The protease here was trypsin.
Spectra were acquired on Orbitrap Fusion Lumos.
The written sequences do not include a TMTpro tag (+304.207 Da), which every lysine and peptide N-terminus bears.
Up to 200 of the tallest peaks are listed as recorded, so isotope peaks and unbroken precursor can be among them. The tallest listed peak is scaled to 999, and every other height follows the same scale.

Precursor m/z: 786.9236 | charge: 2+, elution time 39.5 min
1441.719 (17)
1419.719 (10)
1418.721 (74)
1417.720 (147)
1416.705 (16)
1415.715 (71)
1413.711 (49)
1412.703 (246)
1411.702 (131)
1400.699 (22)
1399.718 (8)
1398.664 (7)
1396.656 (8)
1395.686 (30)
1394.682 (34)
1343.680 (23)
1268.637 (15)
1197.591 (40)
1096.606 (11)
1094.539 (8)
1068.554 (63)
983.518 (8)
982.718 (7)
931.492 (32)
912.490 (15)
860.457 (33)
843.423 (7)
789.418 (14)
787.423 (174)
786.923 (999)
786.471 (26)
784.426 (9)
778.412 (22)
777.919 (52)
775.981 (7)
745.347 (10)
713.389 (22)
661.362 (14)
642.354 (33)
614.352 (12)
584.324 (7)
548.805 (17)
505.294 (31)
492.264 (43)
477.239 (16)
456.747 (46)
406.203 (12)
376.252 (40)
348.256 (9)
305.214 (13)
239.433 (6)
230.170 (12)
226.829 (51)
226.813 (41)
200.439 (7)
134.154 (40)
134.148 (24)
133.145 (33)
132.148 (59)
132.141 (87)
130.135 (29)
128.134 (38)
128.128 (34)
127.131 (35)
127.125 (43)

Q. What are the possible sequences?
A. AEHAAQALASGSR [99%]

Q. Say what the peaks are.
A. 127.13 -> reporter, 127.13 -> reporter, 128.13 -> reporter, 128.13 -> reporter, 130.14 -> reporter, 132.14 -> reporter, 132.15 -> reporter, 133.15 -> reporter, 134.15 -> reporter, 134.15 -> reporter, 305.21 -> intact tag, 348.26 -> a1+, 376.25 -> b1+, 406.20 -> y4+, 456.75 -> b6++, 477.24 -> y5+, 492.26 -> b7++, 505.29 -> b2+, 548.81 -> b8++, 584.32 -> b9++, 614.35 -> a3+, 642.35 -> b3+, 661.36 -> y7+, 713.39 -> b4+, 777.92 -> parent-H2O++, 778.41 -> parent-NH3++, 784.43 -> b5+, 786.92 -> parent++, 787.42 -> parent++ isotope, 789.42 -> y8+, 843.42 -> y9-NH3+, 860.46 -> y9+, 912.49 -> b6+, 931.49 -> y10+, 983.52 -> b7+, 1068.55 -> y11+, 1096.61 -> b8+, 1197.59 -> y12+

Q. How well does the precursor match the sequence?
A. -0.9 ppm, based on a calculated m/z of 786.9243.

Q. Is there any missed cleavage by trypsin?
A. Zero missed sites.

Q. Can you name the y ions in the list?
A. y4, y5, y7, y8, y9, y10, y11 and y12.